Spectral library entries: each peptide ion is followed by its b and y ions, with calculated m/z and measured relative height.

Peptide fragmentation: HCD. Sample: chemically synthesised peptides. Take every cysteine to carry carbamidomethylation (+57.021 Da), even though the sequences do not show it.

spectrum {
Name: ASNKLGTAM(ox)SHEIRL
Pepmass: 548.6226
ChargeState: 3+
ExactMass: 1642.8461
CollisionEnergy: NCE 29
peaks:
132.1019(19%) [y1]
159.0764(11%) [b2]
273.1194(5%) [b3]
288.2030(7%) [y2]
334.1979(11%) [y5++]
372.2060(1%) [b8++]
377.7140(9%) [y6++]
401.2143(9%) [b4]
401.2871(17%) [y3]
445.7237(2%) [b9++]
451.2317(10%) [y7++]
486.7502(11%) [y8++]
514.2984(20%) [b5]
530.3297(19%) [y4]
537.2740(21%) [y9++]
557.7691(5%) [b11++]
565.7848(100%) [y10++]
571.3198(2%) [b6]
622.3268(96%) [y11++]
667.3886(14%) [y5]
672.3675(3%) [b7]
686.3743(24%) [y12++]
743.3958(20%) [y13++]
743.4046(20%) [b8]
754.4206(15%) [y6]
786.9117(5%) [y14++]
901.4560(3%) [y7]
972.4931(2%) [y8]
1130.5623(3%) [y10]
}

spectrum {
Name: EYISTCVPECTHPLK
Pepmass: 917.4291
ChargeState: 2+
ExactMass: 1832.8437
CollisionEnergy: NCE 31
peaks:
147.1128(3%) [y1]
293.1132(33%) [b2]
357.2496(12%) [y3]
406.1973(6%) [b3]
491.2448(2%) [y8++]
493.2293(1%) [b4]
494.3085(4%) [y4]
595.3562(2%) [y5]
714.8342(2%) [y12++]
754.3076(1%) [b6]
755.3868(4%) [y6]
771.3762(2%) [y13++]
853.3760(5%) [b7]
981.4822(100%) [y8]
1080.5507(15%) [y9]
1240.5813(16%) [y10]
1341.6290(9%) [y11]
1428.6610(19%) [y12]
1541.7451(1%) [y13]
}

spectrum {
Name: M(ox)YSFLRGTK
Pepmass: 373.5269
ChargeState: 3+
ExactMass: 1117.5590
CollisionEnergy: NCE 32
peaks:
147.1128(69%) [y1]
231.1452(14%) [y4++]
248.1605(9%) [y2]
287.6872(39%) [y5++]
305.1819(22%) [y3]
311.1060(7%) [b2]
361.2214(86%) [y6++]
404.7374(84%) [y7++]
461.2831(30%) [y4]
486.2691(12%) [y8++]
574.3671(100%) [y5]
721.4355(36%) [y6]
808.4676(41%) [y7]
}

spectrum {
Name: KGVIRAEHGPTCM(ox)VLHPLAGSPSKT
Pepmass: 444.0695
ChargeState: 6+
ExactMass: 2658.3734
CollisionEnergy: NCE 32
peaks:
120.0655(8%) [y1]
216.6263(100%) [y4++]
248.1605(32%) [y2]
260.1423(7%) [y5++]
335.1925(44%) [y3]
382.8841(9%) [b11+++]
429.2400(4%) [y9++]
432.2453(98%) [y4]
436.2277(16%) [b12+++]
446.2616(20%) [b8++]
474.7723(33%) [b9++]
485.2395(20%) [b13+++]
497.7694(8%) [y10++]
518.2623(11%) [b14+++]
519.2773(3%) [y5]
523.2987(4%) [b10++]
555.9570(5%) [b15+++]
573.8226(12%) [b11++]
601.6432(40%) [b16+++]
633.9942(12%) [b17+++]
653.8379(12%) [b12++]
671.6889(9%) [b18+++]
695.3679(10%) [b19+++]
727.3556(25%) [b13++]
776.8898(21%) [b14++]
825.4263(10%) [y23+++]
833.4318(34%) [b15++]
891.5159(7%) [b8]
901.9612(10%) [b16++]
}

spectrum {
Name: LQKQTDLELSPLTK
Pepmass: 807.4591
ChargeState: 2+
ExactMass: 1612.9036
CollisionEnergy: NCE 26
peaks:
147.1128(5%) [y1]
242.1499(39%) [b2]
248.1605(11%) [y2]
361.2445(1%) [y3]
370.2449(9%) [b3]
458.2973(34%) [y4]
498.3035(23%) [b4]
545.3293(18%) [y5]
599.3511(5%) [b5]
658.4134(14%) [y6]
683.8824(1%) [b12++]
686.8878(100%) [y12++]
714.3781(14%) [b6]
734.4063(3%) [b13++]
750.9171(11%) [y13++]
787.4560(14%) [y7]
827.4622(6%) [b7]
900.5400(19%) [y8]
956.5048(5%) [b8]
1015.5670(15%) [y9]
1069.5887(9%) [b9]
1116.6146(37%) [y10]
1156.6208(13%) [b10]
1244.6732(38%) [y11]
1366.7577(3%) [b12]
1372.7682(24%) [y12]
}

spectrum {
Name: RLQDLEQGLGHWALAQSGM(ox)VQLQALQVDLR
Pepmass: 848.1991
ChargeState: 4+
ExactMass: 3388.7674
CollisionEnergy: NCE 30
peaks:
175.1190(21%) [y1]
288.2030(73%) [y2]
403.2299(33%) [y3]
502.2984(43%) [y4]
513.2780(6%) [b4]
528.3140(10%) [y9++]
563.6337(18%) [b15+++]
630.3569(73%) [y5]
635.3306(10%) [b17+++]
654.3378(9%) [b18+++]
703.3496(41%) [b19+++]
717.3679(21%) [b12++]
743.4410(71%) [y6]
752.8864(54%) [b13++]
755.4046(10%) [b6]
779.0586(13%) [b21+++]
809.4285(72%) [b14++]
814.4781(95%) [y7]
816.7532(30%) [b22+++]
817.4373(27%) [y22+++]
844.9470(70%) [b15++]
859.4395(13%) [b23+++]
883.1185(27%) [b24+++]
883.4632(52%) [b7]
908.9763(55%) [b16++]
940.4847(14%) [b8]
942.5367(100%) [y8]
952.4923(29%) [b17++]
981.0031(66%) [b18++]
1053.5687(10%) [b9]
1054.5208(93%) [b19++]
1055.6207(63%) [y9]
1104.0549(36%) [b20++]
1168.0842(20%) [b21++]
1183.6793(40%) [y10]
1282.7478(20%) [y11]
}